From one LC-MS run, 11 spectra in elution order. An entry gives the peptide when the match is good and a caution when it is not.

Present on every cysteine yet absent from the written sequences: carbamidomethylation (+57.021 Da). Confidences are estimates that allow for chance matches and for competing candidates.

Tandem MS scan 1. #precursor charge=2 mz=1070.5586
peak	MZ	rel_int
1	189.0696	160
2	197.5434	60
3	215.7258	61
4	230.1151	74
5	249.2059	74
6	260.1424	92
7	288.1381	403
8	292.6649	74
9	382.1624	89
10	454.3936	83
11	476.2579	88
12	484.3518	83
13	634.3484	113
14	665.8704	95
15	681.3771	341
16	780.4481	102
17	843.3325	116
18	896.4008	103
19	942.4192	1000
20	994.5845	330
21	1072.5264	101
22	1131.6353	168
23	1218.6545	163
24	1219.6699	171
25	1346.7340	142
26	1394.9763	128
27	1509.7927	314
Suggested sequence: MGVITQYQSHTLVQHIQR selected as M+1
Confidence: 0.95
Chemical formula: C93H151N29O27S; Intensity explained: 48%; Cleavages seen: 9 of 17
Peak annotations: 189.0696 -> b2 | 230.1151 -> TQ internal | 260.1424 -> a3 | 288.1381 -> b3 | 681.3771 -> y5 | 780.4481 -> y6 | 994.5845 -> y8 | 1131.6353 -> y9 | 1218.6545 -> y10 | 1346.7340 -> y11 | 1509.7927 -> y12

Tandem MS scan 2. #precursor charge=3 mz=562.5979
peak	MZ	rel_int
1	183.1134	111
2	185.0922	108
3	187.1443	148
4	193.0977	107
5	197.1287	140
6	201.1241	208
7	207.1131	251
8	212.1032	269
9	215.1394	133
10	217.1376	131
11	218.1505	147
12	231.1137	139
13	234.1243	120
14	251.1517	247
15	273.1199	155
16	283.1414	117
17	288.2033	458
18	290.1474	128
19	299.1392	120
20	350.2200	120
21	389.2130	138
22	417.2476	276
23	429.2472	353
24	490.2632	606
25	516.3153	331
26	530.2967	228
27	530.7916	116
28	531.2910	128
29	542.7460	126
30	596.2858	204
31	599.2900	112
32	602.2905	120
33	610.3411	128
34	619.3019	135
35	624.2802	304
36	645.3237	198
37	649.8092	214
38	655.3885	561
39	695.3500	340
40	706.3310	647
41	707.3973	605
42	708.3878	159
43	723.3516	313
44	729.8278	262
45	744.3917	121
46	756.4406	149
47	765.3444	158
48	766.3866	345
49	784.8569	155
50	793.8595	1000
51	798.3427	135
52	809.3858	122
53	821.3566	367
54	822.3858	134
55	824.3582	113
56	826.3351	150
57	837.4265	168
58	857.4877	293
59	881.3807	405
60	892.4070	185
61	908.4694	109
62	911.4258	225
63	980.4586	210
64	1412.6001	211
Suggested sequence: no peptide assigned

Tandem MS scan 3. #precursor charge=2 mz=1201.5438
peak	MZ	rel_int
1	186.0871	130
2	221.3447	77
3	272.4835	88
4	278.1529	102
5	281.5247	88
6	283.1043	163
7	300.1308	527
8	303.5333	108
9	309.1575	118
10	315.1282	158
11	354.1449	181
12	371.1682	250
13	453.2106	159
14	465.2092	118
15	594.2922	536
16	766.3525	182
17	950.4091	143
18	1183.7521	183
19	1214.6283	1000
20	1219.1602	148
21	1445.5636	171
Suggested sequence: NGQAVGTNTIGSSEACM(+15.99)LGGMAMK selected as M+1
Confidence: 0.40
Close rivals: NGQAVGTNTIGSSEACMLGGM(+15.99)AMK selected as M+1 (prob. 0.15)
Peak annotations under the best match: 278.1529 -> y2 | 283.1043 -> b3-NH3 | 300.1308 -> b3 | 354.1449 -> b4-NH3 | 371.1682 -> b4 | 453.2106 -> b5-NH3 | 1445.5636 -> y14

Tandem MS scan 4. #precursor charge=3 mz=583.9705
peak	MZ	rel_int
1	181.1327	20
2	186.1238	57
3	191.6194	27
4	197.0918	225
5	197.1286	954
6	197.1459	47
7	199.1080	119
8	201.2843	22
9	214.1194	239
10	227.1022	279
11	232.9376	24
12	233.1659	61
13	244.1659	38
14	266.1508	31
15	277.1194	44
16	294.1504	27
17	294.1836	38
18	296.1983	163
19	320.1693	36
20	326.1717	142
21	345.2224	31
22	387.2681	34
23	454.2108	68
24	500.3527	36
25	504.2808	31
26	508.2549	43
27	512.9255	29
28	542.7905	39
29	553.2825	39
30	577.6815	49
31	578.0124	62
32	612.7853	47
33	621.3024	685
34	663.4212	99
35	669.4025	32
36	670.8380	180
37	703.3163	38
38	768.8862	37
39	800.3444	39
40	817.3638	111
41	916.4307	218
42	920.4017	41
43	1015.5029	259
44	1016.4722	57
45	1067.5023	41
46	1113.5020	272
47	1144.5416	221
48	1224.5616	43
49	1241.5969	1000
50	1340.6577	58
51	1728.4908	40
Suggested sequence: unknown

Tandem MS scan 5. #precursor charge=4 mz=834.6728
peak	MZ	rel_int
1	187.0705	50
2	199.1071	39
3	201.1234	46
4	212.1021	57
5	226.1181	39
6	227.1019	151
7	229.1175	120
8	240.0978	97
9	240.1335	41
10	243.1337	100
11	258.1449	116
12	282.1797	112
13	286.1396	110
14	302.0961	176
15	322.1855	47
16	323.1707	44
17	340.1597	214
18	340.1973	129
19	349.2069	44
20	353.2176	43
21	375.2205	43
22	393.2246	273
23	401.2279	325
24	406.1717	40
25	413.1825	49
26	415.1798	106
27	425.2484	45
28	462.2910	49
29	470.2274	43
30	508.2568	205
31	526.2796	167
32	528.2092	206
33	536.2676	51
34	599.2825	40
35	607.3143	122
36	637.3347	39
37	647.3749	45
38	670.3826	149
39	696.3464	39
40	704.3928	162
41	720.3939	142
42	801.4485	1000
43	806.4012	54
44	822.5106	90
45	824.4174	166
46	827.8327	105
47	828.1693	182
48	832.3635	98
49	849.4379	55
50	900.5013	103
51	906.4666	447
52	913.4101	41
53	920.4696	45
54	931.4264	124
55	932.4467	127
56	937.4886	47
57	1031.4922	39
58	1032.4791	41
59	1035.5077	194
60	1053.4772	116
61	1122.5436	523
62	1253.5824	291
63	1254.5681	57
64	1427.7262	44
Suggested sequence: APLANNGSVLEQSTPNKWPEWDVPGGQLTTK selected as M+1
Confidence: 0.65
Close rivals: APLANNGSVLEQSTPN(+0.98)KWPEWDVPGGQLTTK (prob. 0.15); APLANN(+0.98)GSVLEQSTPNKWPEWDVPGGQLTTK (prob. 0.05)
Peak annotations under the best match: 212.1021 -> PGG internal | 282.1797 -> b3 | 286.1396 -> STP internal | 340.1597 -> PGGQ internal | 340.1973 -> PNK internal | 349.2069 -> y3 | 353.2176 -> b4 | 401.2279 -> y8++ | 413.1825 -> WPE internal | 462.2910 -> y4 | 526.2796 -> PNKW internal | 528.2092 -> PEWD internal | 647.3749 -> y6 | 704.3928 -> y7 | 801.4485 -> y8 | 806.4012 -> b9-H2O | 824.4174 -> b9 | 900.5013 -> y9 | 920.4696 -> b10-NH3 | 1427.7262 -> y13

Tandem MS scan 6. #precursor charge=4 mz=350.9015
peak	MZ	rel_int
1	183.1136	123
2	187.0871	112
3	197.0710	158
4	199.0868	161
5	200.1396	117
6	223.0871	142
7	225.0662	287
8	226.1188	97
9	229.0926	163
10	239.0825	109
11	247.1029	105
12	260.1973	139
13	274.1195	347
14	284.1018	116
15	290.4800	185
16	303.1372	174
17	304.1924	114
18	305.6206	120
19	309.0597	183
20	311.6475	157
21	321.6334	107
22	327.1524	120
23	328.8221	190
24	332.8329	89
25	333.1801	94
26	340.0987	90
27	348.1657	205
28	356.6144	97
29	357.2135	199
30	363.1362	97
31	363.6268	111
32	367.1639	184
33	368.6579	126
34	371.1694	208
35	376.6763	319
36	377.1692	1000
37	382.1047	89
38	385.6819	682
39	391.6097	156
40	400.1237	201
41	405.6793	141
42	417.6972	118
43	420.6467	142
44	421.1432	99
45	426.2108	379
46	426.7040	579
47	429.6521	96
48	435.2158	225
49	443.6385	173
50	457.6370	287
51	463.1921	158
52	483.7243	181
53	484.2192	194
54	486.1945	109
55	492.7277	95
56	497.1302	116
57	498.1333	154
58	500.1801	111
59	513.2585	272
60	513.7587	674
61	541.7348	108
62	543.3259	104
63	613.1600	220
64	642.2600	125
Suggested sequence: none found

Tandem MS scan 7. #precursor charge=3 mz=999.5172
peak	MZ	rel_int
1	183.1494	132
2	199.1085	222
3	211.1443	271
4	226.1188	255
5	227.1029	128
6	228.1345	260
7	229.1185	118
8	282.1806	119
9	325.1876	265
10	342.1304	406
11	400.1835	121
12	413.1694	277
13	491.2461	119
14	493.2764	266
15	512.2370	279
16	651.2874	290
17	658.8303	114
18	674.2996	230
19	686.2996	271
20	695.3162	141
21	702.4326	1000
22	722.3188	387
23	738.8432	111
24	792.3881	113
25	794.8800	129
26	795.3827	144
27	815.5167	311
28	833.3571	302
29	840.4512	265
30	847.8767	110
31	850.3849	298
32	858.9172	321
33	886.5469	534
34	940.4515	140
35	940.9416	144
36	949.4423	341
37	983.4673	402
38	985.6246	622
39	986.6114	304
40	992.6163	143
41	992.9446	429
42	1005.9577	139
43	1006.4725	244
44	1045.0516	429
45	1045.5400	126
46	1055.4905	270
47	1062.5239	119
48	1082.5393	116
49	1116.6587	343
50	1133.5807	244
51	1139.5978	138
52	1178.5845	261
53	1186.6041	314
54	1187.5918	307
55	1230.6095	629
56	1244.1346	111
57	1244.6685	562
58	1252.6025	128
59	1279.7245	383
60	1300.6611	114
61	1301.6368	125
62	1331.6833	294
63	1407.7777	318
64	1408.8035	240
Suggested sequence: KGPLNNPADRDHCIQYMVAIPLLFGR selected as M+1
Confidence: 0.85
Chemical formula: C133H211N39O36S2; Intensity explained: 41%; Cleavages seen: 11 of 25
Peak annotations: 282.1806 -> AIP internal | 325.1876 -> PLN internal | 493.2764 -> b5-NH3 | 702.4326 -> y6 | 794.8800 -> b14++ | 795.3827 -> b14++ 13C | 815.5167 -> y7 | 858.9172 -> b15++ | 886.5469 -> y8 | 940.4515 -> b16++ | 985.6246 -> y9 | 1005.9577 -> b17++ | 1045.0516 -> y17++ | 1045.5400 -> b10-H2O | 1055.4905 -> b18++ | 1116.6587 -> y10 | 1178.5845 -> b11 | 1186.6041 -> y20++ | 1187.5918 -> b21-NH3++ | 1244.1346 -> b22-NH3++ | 1279.7245 -> y11 | 1300.6611 -> y22++ | 1407.7777 -> y12

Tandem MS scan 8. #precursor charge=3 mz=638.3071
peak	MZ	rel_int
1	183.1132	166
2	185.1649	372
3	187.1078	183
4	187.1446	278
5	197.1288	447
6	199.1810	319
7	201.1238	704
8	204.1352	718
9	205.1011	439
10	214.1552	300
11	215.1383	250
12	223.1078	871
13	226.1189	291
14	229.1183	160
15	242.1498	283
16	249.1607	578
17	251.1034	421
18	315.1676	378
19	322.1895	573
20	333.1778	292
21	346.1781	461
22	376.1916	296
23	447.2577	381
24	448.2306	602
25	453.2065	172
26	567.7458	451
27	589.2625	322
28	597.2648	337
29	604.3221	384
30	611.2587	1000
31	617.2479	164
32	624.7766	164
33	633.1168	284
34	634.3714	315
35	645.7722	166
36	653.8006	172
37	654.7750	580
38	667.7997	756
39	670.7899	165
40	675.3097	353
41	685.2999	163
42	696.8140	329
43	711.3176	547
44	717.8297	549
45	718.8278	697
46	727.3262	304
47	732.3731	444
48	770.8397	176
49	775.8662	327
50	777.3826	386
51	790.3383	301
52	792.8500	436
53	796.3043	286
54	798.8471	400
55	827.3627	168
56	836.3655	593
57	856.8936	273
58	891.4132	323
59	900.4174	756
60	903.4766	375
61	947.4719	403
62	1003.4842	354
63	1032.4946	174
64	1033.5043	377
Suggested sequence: ISYISTGGGAFLEFVEGK with a calcium ion in place of two protons (+37.947 Da) (unlocalised)
Confidence: 0.40
Peak annotations: 183.1132 -> b2-H2O | 187.1078 -> y2-NH3 | 201.1238 -> b2 | 204.1352 -> y2 | 315.1676 -> y3-H2O | 333.1778 -> y3 | 346.1781 -> b3-H2O | 624.7766 -> y12++ | 675.3097 -> y13++ | 718.8278 -> y14++ | 856.8936 -> y16++ | 891.4132 -> y17-H2O++ | 900.4174 -> y17++

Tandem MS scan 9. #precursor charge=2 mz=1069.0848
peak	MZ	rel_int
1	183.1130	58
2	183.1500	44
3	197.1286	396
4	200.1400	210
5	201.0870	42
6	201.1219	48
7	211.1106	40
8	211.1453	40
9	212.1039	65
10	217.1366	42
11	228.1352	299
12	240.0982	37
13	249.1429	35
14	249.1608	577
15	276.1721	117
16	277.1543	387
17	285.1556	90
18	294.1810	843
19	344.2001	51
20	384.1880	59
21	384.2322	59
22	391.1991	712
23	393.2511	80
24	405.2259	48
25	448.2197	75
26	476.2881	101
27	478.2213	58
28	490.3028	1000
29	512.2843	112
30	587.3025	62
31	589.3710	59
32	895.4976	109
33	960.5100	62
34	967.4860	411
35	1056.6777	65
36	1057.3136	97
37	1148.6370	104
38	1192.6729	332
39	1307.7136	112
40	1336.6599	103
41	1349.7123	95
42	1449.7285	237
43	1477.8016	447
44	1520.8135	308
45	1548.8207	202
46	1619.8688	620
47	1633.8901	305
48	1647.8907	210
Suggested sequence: YINIGVAVDTPNGLVVPVFK plus a sodium ion in place of a proton (+21.982 Da), site not determined
Confidence: 0.90
Peak annotations: 197.1286 -> VP internal | 200.1400 -> IN-CO internal | 212.1039 -> PN internal | 228.1352 -> IN internal | 249.1608 -> a2 | 276.1721 -> y2-H2O | 277.1543 -> b2 | 285.1556 -> NIG internal | 294.1810 -> y2 | 344.2001 -> PVF internal | 391.1991 -> b3 | 393.2511 -> y3 | 490.3028 -> y4 | 589.3710 -> y5 | 967.4860 -> b9 | 1307.7136 -> y12 | 1336.6599 -> b13 | 1449.7285 -> b14 | 1477.8016 -> y14 | 1520.8135 -> a15 | 1548.8207 -> b15 | 1619.8688 -> a16 | 1633.8901 -> y16 | 1647.8907 -> b16

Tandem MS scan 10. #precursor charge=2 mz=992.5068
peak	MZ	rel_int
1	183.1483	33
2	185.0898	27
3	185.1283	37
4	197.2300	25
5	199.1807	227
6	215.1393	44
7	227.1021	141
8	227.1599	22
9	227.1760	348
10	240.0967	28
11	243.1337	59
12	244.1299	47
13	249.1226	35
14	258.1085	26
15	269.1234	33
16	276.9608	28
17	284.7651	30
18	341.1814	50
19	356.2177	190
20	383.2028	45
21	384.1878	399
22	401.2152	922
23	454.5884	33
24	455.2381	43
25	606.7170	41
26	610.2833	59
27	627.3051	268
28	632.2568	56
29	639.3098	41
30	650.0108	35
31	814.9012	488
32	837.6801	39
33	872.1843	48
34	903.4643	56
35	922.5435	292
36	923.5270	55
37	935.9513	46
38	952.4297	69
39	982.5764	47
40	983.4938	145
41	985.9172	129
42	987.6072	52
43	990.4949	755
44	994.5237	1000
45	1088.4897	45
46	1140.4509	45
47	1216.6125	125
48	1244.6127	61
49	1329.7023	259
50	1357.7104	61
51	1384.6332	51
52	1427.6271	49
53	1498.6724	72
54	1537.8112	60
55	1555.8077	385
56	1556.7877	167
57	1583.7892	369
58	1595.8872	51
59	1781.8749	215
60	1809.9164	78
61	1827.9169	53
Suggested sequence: ILELAGFLDSYIPEPER with a sodium ion in place of a proton (+21.982 Da); the site is not settled
Confidence: 0.90
Peak annotations: 185.1283 -> LA internal | 199.1807 -> a2 | 215.1393 -> LE-CO internal | 227.1021 -> PE internal | 227.1760 -> b2 | 243.1337 -> LE internal | 356.2177 -> b3 | 383.2028 -> y3-H2O | 384.1878 -> y3-NH3 | 401.2152 -> y3 | 610.2833 -> y5-NH3 | 627.3051 -> y5 | 814.9012 -> y14++ | 903.4643 -> y7 | 935.9513 -> y16++ | 983.4938 -> parent-H2O++ | 990.4949 -> y8 | 994.5237 -> b9 | 1244.6127 -> b11 | 1329.7023 -> a12 | 1357.7104 -> b12 | 1427.6271 -> y12-NH3 | 1498.6724 -> y13-NH3 | 1555.8077 -> a14 | 1583.7892 -> b14 | 1809.9164 -> b16

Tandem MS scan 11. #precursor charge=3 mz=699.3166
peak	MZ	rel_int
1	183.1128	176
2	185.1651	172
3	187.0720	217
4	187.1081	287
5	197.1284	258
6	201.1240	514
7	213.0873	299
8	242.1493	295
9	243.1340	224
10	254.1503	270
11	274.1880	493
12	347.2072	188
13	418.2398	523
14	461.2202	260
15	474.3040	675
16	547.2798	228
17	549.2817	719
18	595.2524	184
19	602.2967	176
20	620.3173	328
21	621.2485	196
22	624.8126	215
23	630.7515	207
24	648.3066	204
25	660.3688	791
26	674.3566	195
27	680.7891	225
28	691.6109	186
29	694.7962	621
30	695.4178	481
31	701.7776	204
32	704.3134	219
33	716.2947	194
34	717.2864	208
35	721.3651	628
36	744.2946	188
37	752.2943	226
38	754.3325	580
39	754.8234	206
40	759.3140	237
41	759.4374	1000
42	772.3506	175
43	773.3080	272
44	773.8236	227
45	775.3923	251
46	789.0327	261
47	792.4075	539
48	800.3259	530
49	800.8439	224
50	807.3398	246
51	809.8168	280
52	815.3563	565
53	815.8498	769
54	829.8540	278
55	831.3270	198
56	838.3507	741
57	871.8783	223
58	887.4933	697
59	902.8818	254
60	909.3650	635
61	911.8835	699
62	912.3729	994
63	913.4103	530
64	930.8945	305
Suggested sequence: TGFYM(+15.99)TGDGLMEN(+0.98)IEVGSR selected as M+2
Confidence: 0.40
Close rivals: TGFYMTGDGLM(+15.99)ENIEVGSR selected as M+3 (prob. 0.15)
Peak annotations under the best match: 418.2398 -> y4 | 547.2798 -> y5 | 660.3688 -> y6 | 717.2864 -> b6 | 775.3923 -> y7

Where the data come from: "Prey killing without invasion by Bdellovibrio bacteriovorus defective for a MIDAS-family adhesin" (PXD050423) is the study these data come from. Proteomics of empty E. coli prey bdelloplasts left after predation by a Bdellovibrio bacteriovorus mutant lacking the MIDAS adhesin gene bd0875. The aim was to show that predator proteins secreted during failed invasion remain in the dead prey. A single enriched sample was analysed. Recorded for this sample: organism: Escherichia coli prey with Bdellovibrio bacteriovorus predator; strain: B. bacteriovorus HD100 Δbd0875 on E. coli S17-1; material: empty bdelloplasts enriched by Percoll gradient; genotype: predator deletion of bd0875 (MIDAS adhesin). Digest: trypsin. MS/MS on Q Exactive, fragmentation by HCD.